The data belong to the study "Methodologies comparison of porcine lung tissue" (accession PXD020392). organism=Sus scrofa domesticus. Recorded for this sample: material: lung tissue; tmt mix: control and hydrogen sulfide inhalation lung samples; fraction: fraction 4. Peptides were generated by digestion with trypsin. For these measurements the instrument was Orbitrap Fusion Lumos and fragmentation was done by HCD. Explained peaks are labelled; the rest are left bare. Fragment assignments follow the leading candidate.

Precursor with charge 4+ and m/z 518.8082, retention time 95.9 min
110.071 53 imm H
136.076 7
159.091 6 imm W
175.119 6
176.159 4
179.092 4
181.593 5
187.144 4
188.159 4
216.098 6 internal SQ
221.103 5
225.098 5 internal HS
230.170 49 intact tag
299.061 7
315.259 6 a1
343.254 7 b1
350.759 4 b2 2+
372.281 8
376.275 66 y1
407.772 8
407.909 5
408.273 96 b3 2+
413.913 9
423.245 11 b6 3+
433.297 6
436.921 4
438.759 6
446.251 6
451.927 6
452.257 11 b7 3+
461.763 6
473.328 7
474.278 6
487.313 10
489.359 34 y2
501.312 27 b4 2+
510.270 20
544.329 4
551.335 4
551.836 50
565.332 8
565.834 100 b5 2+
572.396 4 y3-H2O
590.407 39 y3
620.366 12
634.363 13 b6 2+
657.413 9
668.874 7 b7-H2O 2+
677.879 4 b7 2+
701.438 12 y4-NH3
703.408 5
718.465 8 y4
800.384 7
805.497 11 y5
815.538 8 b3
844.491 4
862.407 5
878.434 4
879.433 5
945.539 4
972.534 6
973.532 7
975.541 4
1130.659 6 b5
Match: (tmt)-LK(tmt)DWEHSQTLK(tmt) [99%]
Chemical formula: C86[13C]12H157N20[15N]3O25
Theoretical neutral mass: 2071.2035 Da
Error: +0.1 ppm
Cleavages seen: 10 of 10
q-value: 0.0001
Precursor neutral mass: 2071.204 Da
Residues whose order the peaks leave open: none